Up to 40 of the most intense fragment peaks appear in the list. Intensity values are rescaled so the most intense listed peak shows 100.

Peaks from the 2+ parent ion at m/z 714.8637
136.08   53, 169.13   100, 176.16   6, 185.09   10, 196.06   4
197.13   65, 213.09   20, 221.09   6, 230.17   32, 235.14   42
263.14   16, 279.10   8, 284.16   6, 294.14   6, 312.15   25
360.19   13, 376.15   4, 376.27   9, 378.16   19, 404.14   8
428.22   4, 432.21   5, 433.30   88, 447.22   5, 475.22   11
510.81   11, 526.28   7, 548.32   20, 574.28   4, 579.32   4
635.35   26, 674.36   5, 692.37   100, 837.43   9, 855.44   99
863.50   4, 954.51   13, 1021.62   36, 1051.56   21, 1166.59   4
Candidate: VYDPVYGSDGK[TMT6plex]
Probability: 0.99
Runners-up: none
Chemical formula: C62[13C]4H98N13[15N]O21
Backbone bonds with an ion: 9 of 10
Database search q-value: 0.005
Order not fixed by the main ion series: V1-Y2
Interpreted peaks: 169.13 = int. PV-CO, 692.37 = y5+, 855.44 = y6+, 433.30 = y2+, 197.13 = int. PV, 136.08 = imm. Y, 235.14 = a2+, 230.17 = whole tag, 635.35 = y4+, 312.15 = int. DPV, 1051.56 = y8+, 213.09 = int. DP, 548.32 = y3+, 378.16 = b3+, 263.14 = b2+, 954.51 = y7+, 360.19 = int. PVY, 475.22 = b4+, 185.09 = int. DP-CO, 837.43 = y6-H2O+, 376.27 = y1+, 279.10 = int. YD, 526.28 = y8++, 221.09 = int. YG, 674.36 = y5-H2O+, 447.22 = a4+, 376.15 = int. YDP, 428.22 = y6++, 1166.59 = y9+, 574.28 = b5+

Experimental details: The sample comes from Nematostella vectensis. Digest: trypsin. Instrument for these spectra: Q Exactive.